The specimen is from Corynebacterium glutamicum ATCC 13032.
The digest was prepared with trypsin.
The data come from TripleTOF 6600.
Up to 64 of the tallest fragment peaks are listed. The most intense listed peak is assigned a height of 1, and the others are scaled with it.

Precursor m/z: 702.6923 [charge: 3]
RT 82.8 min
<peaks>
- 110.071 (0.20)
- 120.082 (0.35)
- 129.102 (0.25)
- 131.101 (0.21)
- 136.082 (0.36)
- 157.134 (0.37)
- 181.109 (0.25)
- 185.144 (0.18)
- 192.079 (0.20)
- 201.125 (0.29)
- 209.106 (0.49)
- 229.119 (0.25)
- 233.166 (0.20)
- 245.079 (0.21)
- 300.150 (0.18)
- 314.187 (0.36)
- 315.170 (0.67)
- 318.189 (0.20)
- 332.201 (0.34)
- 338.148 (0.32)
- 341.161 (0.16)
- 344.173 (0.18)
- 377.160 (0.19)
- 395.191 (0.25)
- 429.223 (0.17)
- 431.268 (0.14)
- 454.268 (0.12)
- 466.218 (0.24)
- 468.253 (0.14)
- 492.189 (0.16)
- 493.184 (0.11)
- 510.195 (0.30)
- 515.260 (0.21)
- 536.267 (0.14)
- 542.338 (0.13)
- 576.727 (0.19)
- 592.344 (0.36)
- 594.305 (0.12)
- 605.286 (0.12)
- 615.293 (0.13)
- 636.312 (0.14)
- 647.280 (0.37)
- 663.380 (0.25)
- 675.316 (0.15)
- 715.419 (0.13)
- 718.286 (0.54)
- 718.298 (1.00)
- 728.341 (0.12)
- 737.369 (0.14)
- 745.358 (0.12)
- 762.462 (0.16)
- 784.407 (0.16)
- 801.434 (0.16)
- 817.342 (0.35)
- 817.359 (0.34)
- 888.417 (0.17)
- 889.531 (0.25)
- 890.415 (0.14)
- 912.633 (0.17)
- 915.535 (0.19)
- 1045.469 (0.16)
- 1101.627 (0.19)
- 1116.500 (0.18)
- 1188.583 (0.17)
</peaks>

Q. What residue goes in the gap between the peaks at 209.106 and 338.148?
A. The difference is 129.042, which corresponds to glutamate (E), residue mass 129.043.

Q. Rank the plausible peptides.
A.
1) AHEQHDVALDEVVAFLQGK - near certain, 99%

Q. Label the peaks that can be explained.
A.
mz,ion
592.344,y5
663.380,y6 +A
332.201,y6²⁺
762.462,y7 +V
431.268,y8²⁺ +V
209.106,b2 +AH
338.148,b3 +E
718.286,b6 +QHD
817.359,b7 +V
1116.500,b10 +ALD
129.102,y1-H2O
315.170,y3-NH3
181.109,a2
510.195,int EQHD
110.071,immonium H
120.082,immonium F

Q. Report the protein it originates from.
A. Histidine--tRNA ligase (hisS, Q8NQ07), residues 409 to 427.

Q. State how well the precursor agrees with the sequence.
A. A theoretical m/z of 702.6920 puts the error at +0.4 ppm.

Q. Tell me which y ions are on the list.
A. y5, y6, y7 and y8.

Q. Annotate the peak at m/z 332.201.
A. Ion y6²⁺ is the peak at m/z 332.201: the last 6 residues (AFLQGK), charge 2+.